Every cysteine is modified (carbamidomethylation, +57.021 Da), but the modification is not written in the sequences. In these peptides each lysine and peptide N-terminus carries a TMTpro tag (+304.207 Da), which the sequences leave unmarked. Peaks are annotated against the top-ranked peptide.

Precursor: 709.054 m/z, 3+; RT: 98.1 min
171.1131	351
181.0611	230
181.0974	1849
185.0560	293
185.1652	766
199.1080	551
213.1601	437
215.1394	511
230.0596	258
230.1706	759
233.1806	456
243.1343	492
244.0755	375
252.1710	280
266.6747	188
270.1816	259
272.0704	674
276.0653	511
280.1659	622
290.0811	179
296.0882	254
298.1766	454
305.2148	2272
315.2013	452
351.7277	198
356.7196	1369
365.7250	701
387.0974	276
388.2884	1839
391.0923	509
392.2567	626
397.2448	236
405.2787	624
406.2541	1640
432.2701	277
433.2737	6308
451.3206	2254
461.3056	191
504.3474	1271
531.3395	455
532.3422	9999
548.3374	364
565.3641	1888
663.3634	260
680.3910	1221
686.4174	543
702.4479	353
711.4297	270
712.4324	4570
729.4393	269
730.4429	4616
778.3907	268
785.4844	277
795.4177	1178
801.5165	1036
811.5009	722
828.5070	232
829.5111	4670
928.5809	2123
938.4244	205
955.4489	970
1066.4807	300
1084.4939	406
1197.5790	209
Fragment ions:
- y1, 451.3206
- y2, 565.3641
- y3, 680.3910
- y4, 795.4177
- y5, 955.4489
- y6, 1084.4939
- y7, 1197.5790
- b1, 433.2737
- b2, 532.3422
- b4, 730.4429
- b5, 829.5111
- b6, 928.5809
- y2-NH3, 548.3374
- y3-NH3, 663.3634
- y4-NH3, 778.3907
- y5-NH3, 938.4244
- y6-H2O, 1066.4807
- b4-H2O, 712.4324
- b5-H2O, 811.5009
- a1, 405.2787
- a2, 504.3474
- a4, 702.4479
- a5, 801.5165
- internal PT-CO, 171.1131
- internal PT-H2O, 181.0974
- internal VI-CO, 185.1652
- internal PT, 199.1080
- internal VI, 213.1601
- internal IE-CO, 215.1394
- internal IE, 243.1343
- internal EC-H2O, 272.0704
- internal CD, 276.0653
- internal VPT-H2O, 280.1659
- internal EC, 290.0811
- internal VPT, 298.1766
- internal CDD, 391.0923
- internal VPTV, 397.2448
- cleaved tag, 305.2148
Possible peptides: {"QVPTVVIECDDNK": "99%"}
Modifications: only the fixed ones
Formula: C79[13C]14H155N19[15N]4O30S
Theoretical neutral mass: 2124.1382 Da
Share of listed intensity explained: 81%
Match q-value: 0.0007
Protein match: Phosphatase and actin regulator 1 (Phactr1, P62024)
Observed mass: 2124.140 Da

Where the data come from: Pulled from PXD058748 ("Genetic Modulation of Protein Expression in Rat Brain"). Species sampled: Rattus norvegicus. Sample conditions: material: whole brain. Protease for the digest: trypsin. The measurements used Orbitrap Fusion as the mass spectrometer and HCD for fragmentation.